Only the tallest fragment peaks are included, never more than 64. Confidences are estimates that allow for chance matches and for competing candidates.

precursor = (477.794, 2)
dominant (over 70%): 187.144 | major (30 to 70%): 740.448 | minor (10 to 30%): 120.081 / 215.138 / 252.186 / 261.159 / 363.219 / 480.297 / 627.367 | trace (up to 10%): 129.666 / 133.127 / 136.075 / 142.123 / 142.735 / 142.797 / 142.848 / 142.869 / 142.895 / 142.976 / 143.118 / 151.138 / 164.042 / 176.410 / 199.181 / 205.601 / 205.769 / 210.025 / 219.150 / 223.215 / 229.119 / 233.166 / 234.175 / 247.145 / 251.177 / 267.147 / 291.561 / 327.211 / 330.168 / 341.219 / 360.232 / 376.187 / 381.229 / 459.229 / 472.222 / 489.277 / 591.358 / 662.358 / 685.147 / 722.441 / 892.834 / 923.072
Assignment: TIIFVETK(+4.03)
How sure: 99%
Other candidates: none found
Calculated monoisotopic mass: 953.5735 Da | Bond coverage: 6 of 7 | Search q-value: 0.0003 | Taxon: Homo sapiens | Observed mass: 953.573 Da
Peak annotations:
120.081 Imm-F
133.127 y1-H2O+
151.138 y1+
187.144 a2+
215.138 b2+
219.150 int(FV-CO)
229.119 int(VE)
233.166 int(IF-CO)
234.175 y2-H2O+
247.145 int(FV)
252.186 y2+
261.159 int(IF)
330.168 int(VET)
363.219 y3-H2O+
376.187 int(FVE)
381.229 y3+
480.297 y4+
627.367 y5+
722.441 y6-H2O+
740.448 y6+

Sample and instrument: The biological source of the sample is Homo sapiens. Sample details: strain: HEK293T; material: cells; extract: FLAG pull-down of PP7-tagged RNA. The protease used was trypsin. Fragmentation was carried out by HCD, with Orbitrap Fusion as the instrument.